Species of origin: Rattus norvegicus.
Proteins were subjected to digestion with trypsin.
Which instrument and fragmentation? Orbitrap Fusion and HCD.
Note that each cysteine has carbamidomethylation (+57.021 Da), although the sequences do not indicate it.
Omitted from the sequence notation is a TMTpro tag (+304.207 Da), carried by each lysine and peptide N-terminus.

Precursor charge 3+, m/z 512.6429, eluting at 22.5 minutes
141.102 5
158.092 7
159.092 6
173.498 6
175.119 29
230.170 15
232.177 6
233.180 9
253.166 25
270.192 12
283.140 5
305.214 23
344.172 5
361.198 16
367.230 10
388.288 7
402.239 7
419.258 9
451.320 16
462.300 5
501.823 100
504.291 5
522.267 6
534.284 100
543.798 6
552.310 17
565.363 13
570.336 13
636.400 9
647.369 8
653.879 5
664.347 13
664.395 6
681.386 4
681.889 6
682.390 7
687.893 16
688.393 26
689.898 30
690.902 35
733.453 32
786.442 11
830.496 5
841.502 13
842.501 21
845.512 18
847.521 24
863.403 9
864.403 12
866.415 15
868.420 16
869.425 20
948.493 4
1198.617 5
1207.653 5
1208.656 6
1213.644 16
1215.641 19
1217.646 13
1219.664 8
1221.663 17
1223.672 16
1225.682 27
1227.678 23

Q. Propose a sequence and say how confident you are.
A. NDLRPANK, near certain

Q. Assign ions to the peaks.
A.
ion	m/z
y6^2	501.823
b2	534.284
y4	733.453
intact tag	305.214
y1	451.320
y2	565.363
b4-17	786.442
y4^2	367.230
b1	419.258
y3	636.400
b3	647.369
b4^2	402.239
internal PAN	283.140

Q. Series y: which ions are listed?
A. y1, y2, y3, y4 and y6.

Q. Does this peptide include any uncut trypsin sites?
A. No, none.